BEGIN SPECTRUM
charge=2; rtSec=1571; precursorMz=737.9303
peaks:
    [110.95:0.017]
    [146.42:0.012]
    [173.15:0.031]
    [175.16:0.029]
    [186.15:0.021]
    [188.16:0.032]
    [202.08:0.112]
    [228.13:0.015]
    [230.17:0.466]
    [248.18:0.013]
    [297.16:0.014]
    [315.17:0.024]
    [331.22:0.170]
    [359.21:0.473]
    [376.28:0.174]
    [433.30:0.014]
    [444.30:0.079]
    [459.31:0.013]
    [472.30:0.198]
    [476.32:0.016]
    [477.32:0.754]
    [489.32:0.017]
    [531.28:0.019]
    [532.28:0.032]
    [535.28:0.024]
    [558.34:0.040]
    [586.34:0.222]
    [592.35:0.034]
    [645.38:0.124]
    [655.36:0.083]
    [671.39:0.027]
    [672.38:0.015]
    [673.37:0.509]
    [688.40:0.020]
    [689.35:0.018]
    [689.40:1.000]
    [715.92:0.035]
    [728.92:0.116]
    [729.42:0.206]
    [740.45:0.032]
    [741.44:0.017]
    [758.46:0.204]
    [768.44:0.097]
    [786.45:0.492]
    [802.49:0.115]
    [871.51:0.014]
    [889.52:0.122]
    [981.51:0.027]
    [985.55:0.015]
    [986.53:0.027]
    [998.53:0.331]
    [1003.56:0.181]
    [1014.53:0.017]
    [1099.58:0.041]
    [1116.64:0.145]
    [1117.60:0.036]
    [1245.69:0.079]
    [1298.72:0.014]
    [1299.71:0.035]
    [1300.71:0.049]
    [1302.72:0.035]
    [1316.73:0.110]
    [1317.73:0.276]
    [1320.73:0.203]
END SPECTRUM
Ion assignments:
| m/z | ion |
|---|---|
| 376.28 | y1+ |
| 477.32 | y2+ |
| 592.35 | y3+ |
| 689.40 | y4+ |
| 802.49 | y5+ |
| 889.52 | y6+ |
| 1003.56 | y7+ |
| 1116.64 | y8+ |
| 359.21 | b1+ |
| 472.30 | b2+ |
| 586.34 | b3+ |
| 673.37 | b4+ |
| 786.45 | b5+ |
| 998.53 | b7+ |
| 1099.58 | b8+ |
| 459.31 | y2-H2O+ |
| 671.39 | y4-H2O+ |
| 672.38 | y4-NH3+ |
| 871.51 | y6-H2O+ |
| 985.55 | y7-H2O+ |
| 986.53 | y7-NH3+ |
| 655.36 | b4-H2O+ |
| 768.44 | b5-H2O+ |
| 981.51 | b7-NH3+ |
| 331.22 | a1+ |
| 444.30 | a2+ |
| 558.34 | a3+ |
| 645.38 | a4+ |
| 758.46 | a5+ |
| 728.92 | parent-H2O++ |
| 729.42 | parent-NH3++ |
| 228.13 | IN internal |
| 297.16 | INS-H2O internal |
| 315.17 | INS internal |
| 230.17 | intact tag |
Matches: {"(+229.16)-EINSIPDTK(+229.16)": 0.50, "(+229.16)-EINSLPDTK(+229.16)": 0.50}
Observed mass: 1473.846 Da

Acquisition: Origin (species): Chryseobacterium sp. P567. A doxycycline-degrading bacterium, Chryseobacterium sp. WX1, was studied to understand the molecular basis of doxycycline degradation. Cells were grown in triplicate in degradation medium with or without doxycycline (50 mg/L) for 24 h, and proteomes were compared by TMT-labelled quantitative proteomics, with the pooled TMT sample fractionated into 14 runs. The sample: strain: WX1; material: cells; time: 24 h; medium: doxycycline degradation medium. The protein sample was treated with trypsin for digestion. Spectra were recorded on Orbitrap Exploris 480 using HCD fragmentation.